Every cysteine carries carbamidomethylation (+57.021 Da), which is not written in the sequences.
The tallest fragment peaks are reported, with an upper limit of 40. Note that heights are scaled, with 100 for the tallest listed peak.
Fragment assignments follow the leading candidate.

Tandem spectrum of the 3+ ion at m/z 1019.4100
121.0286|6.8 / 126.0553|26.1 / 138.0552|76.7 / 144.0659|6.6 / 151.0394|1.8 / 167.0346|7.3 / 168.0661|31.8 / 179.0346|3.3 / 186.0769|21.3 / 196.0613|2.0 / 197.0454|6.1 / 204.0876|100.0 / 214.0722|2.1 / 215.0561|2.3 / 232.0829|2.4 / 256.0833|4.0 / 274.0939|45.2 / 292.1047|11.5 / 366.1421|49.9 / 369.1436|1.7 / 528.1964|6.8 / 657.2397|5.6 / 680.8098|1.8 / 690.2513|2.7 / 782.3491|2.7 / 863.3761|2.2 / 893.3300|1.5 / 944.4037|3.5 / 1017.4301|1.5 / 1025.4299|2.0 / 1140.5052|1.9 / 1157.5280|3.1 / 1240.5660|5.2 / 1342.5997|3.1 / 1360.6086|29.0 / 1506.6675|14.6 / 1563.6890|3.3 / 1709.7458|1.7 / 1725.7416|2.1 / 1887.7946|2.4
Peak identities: no ion series assigned
Candidate sequences: none found

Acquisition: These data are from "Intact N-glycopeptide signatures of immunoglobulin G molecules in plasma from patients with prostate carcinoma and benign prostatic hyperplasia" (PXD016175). organism=Homo sapiens. Sample details: material: blood plasma, purified IgG; clinical group: prostate carcinoma; extract: HILIC N-glycopeptide enrichment. The enzyme used for digestion was trypsin. Peptides were fragmented with HCD and the spectra were recorded on Orbitrap Fusion Lumos.